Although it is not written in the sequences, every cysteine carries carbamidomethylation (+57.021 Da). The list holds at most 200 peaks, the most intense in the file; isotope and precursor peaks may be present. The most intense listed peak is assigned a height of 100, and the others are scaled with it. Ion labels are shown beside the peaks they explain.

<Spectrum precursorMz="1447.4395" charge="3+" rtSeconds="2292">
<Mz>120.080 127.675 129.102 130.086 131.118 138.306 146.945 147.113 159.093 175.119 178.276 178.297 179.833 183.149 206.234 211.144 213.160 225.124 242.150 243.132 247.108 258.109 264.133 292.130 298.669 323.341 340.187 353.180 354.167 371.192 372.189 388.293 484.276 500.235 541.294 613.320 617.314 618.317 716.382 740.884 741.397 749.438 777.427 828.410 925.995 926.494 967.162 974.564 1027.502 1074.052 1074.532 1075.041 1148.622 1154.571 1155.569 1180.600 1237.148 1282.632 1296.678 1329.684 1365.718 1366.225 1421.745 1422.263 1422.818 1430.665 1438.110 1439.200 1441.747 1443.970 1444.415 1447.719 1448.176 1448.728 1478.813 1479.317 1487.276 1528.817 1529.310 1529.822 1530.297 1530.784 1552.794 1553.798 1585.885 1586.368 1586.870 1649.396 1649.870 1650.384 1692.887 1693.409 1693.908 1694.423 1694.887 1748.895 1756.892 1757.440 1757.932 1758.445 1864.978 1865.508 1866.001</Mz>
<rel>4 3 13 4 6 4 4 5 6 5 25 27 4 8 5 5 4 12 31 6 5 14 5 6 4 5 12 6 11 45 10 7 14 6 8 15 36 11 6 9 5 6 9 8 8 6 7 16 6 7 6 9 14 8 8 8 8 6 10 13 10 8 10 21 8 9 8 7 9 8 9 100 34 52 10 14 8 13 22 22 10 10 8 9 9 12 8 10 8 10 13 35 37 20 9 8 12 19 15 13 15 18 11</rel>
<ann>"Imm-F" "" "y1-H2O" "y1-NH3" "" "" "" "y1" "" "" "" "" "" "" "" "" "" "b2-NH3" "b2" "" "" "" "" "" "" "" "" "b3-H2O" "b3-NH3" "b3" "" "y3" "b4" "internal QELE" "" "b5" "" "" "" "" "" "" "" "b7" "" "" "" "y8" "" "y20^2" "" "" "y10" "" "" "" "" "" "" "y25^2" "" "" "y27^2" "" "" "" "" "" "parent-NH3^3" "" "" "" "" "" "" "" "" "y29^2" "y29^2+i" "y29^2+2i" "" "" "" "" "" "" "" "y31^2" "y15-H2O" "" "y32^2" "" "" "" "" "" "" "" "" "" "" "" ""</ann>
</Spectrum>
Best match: LQELESQQSQLTILASVLLVASSFSDSGLFSSPQFVDKLK [90%]
Calculated mass: 4339.2839 Da
Mass error: +2.9 ppm
Bonds covered: 15 of 39
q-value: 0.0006
Species: Mus musculus
Stretches of unproven order: L1-Q2, S6-Q7, Q10-L11, T12-I13, L14-A15, S16-V20, A21-F30, P33-D37, K38-L39

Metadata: The sample was sourced from Mus musculus. Recorded for this sample: material: chromatoid body from testis; genotype: control (Smg6 floxed, Ngn3-Cre negative); extract: DDX4 immunoprecipitation (chromatoid body isolation). Proteolytic enzyme: trypsin. Mass spectrometer: LTQ Orbitrap Elite. Fragmentation method: HCD.